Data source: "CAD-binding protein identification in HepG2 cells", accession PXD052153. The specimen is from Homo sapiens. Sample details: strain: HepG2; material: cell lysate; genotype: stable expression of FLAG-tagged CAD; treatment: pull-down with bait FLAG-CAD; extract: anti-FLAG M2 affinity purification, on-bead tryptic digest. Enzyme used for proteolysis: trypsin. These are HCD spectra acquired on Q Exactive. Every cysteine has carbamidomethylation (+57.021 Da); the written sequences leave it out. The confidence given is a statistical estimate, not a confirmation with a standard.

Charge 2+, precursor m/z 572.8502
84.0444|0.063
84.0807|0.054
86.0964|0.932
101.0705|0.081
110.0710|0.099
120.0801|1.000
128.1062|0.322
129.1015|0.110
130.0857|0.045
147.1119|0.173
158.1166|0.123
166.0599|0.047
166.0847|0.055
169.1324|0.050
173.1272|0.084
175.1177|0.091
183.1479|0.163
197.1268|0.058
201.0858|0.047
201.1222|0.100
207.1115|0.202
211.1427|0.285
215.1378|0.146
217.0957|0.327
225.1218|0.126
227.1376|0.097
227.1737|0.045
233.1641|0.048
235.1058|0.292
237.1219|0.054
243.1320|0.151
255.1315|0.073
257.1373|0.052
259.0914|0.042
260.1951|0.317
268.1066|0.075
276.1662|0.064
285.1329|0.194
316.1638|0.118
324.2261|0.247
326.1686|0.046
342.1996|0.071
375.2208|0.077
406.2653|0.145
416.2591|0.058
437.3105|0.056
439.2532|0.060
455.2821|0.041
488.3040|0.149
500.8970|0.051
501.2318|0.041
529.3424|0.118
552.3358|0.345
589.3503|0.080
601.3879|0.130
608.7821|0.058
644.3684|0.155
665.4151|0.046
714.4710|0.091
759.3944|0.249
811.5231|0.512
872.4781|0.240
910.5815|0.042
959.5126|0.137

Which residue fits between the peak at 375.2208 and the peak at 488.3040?
The residue mass of leucine or isoleucine (L/I) is 113.0841, which matches the gap of 113.0832.

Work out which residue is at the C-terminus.
K (lysine).

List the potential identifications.
  FSVPLIIDIK - 0.99

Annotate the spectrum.
| m/z | ion |
|---|---|
| 84.0807 | K-NH3 immonium |
| 86.0964 | L/I immonium |
| 120.0801 | F immonium |
| 129.1015 | y1-H2O |
| 130.0857 | y1-NH3 |
| 147.1119 | y1 |
| 169.1324 | int VP-CO |
| 183.1479 | int PL-CO |
| 197.1268 | int VP |
| 207.1115 | a2 |
| 211.1427 | int PL |
| 217.0957 | b2-H2O |
| 227.1737 | int LI |
| 235.1058 | b2 |
| 260.1951 | y2 |
| 316.1638 | b3-H2O |
| 324.2261 | int PLI |
| 342.1996 | int IID |
| 375.2208 | y3 |
| 406.2653 | y7²⁺ |
| 437.3105 | int PLII |
| 455.2821 | int LIID |
| 488.3040 | y4 |
| 552.3358 | int PLIID |
| 601.3879 | y5 |
| 665.4151 | int PLIIDI |
| 714.4710 | y6 |
| 811.5231 | y7 |